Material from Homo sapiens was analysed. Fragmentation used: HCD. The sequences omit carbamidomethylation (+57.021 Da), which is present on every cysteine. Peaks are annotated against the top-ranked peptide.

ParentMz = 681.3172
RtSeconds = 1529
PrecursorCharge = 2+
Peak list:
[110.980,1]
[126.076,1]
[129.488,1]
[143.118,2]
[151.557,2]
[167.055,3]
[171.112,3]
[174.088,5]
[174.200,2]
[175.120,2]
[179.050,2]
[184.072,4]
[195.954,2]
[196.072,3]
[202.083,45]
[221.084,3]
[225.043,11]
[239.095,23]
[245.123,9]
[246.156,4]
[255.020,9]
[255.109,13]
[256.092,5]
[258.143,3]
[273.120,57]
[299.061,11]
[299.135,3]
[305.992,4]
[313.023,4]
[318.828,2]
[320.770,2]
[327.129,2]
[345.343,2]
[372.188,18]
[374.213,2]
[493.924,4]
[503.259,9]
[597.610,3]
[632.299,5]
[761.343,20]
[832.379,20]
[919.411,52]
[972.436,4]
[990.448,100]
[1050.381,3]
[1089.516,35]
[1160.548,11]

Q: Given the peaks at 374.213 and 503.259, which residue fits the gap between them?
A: The spacing of 129.046 matches glutamate (E), whose residue mass is 129.043.

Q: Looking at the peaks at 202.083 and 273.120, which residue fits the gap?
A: Gap of 71.037 observed, consistent with residue mass 71.037 for alanine (A).

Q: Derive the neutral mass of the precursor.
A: With 1.00728 as the proton mass, (m/z − 1.00728) × 2 = 1360.620 Da.

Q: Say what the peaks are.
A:
175.120 y1
246.156 y2
374.213 y3
503.259 y4
632.299 y5
761.343 y6
832.379 y7
919.411 y8
990.448 y9
1089.516 y10
1160.548 y11
202.083 b2
273.120 b3
372.188 b4
972.436 y9-H2O
184.072 b2-H2O
255.109 b3-H2O
256.092 b3-NH3
174.088 a2
245.123 a3
143.118 internal AV-CO
171.112 internal AV
258.143 internal SAV

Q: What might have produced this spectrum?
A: NSAVASAEEEQAR [confident, 99%]

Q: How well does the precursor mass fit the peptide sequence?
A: m/z calculated: 681.3182. Resulting error: -1.5 ppm.

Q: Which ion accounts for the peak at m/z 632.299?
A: The annotation at m/z 632.299 is y5, which stands for the last 5 residues (EEQAR), charge 1+.

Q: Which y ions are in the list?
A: y1, y2, y3, y4, y5, y6, y7, y8, y9, y10 and y11.

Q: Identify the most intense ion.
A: At m/z 990.448: y9, corresponding to the last 9 residues (ASAEEEQAR), charge 1+.